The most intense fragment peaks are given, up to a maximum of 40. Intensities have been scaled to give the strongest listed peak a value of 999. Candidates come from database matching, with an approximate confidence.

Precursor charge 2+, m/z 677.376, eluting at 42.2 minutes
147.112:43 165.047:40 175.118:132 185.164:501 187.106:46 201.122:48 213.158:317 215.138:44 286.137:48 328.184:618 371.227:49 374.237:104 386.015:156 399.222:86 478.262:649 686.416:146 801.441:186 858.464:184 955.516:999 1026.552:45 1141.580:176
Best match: LVN(+0.98)APGN(+0.98)GAAIGGLK (confidence 0.99)
Modified residues: deamidation on N3 and deamidation on N7; Elemental formula: C59H100N16O20; Theoretical neutral mass: 1352.7300 Da; Intensity explained: 90%; Residues whose order the peaks leave open: L1-V2, G8-I11, G12-L14
Fragment assignments:
- y1, 147.112
- a2, 185.164
- b2, 213.158
- int. VN(+0.98)A, 286.137
- b3, 328.184
- a4, 371.227
- y4, 374.237
- b4, 399.222
- y11(2+), 478.262
- y8, 686.416
- y9, 801.441
- y10, 858.464
- y11, 955.516
- y12, 1026.552
- y13, 1141.580

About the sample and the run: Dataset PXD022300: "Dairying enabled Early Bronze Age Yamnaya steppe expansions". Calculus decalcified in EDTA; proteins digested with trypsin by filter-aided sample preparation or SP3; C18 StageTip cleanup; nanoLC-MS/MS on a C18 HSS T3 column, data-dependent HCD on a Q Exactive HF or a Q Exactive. Sample details: organism: Homo sapiens; material: dental calculus (ancient). For digestion, trypsin was used. The mass spectrometer used for acquisition was Q Exactive HF.